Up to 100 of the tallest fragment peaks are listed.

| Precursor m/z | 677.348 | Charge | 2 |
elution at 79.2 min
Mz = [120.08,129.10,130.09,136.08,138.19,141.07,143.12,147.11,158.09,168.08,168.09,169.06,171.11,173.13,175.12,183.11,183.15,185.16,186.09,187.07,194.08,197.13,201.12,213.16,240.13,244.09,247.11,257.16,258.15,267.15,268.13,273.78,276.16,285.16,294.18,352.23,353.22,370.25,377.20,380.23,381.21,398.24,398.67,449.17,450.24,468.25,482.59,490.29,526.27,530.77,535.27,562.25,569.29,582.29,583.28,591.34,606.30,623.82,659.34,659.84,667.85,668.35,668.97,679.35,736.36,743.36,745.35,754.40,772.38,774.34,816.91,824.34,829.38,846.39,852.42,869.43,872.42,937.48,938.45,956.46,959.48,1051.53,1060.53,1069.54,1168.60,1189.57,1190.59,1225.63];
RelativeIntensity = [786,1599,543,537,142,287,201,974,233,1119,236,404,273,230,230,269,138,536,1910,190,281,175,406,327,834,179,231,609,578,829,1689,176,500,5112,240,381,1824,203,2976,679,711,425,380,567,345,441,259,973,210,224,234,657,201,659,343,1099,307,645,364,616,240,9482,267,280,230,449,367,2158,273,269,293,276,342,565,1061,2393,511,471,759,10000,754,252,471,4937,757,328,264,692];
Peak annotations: 147.11 y(1) +K, 276.16 y(2) +E, 377.20 y(3) +T, 490.29 y(4) +I, 591.34 y(5) +T, 754.40 y(6) +Y, 869.43 y(7) +D, 956.46 y(8) +S, 1069.54 y(9) +I, 535.27 y(9)^2, 1168.60 y(10) +V, 1225.63 y(11) +G, 186.09 b(2) +QG, 285.16 b(3) +V, 398.24 b(4) +I, 129.10 y(1)-18, 130.09 y(1)-17, 258.15 y(2)-18, 938.45 y(8)-18, 1051.53 y(9)-18, 526.27 y(9)-18^2, 168.08 b(2)-18, 169.06 b(2)-17, 267.15 b(3)-18, 268.13 b(3)-17, 380.23 b(4)-18, 381.21 b(4)-17, 468.25 b(5)-17, 582.29 b(6)-18, 745.35 b(7)-18, 846.39 b(8)-18, 959.48 b(9)-18, 1060.53 b(10)-18, 1189.57 b(11)-18, 158.09 a(2), 257.16 a(3), 370.25 a(4), 668.35 precursor-18^2, 173.13 internal IS-28, 183.11 internal IS-18, 185.16 internal VI-28, 201.12 internal IS, 213.16 internal VI, 136.08 Imm-Y
Candidate: QGVISDYTITEK
ID confidence: secure, 99%
Modified residues: none | Calculated mass: 1352.6824 Da | Share of listed intensity explained: 78% | Backbone bonds with an ion: 11 of 11 | Observed mass: 1352.681 Da | Order not shown by the fragments: none

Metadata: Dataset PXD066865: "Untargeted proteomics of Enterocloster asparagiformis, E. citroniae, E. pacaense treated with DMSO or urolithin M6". The sample: material: cell lysate; treatment: vehicle (DMSO); time: 4 h. Proteins were subjected to digestion with trypsin. Instrument = Orbitrap Fusion.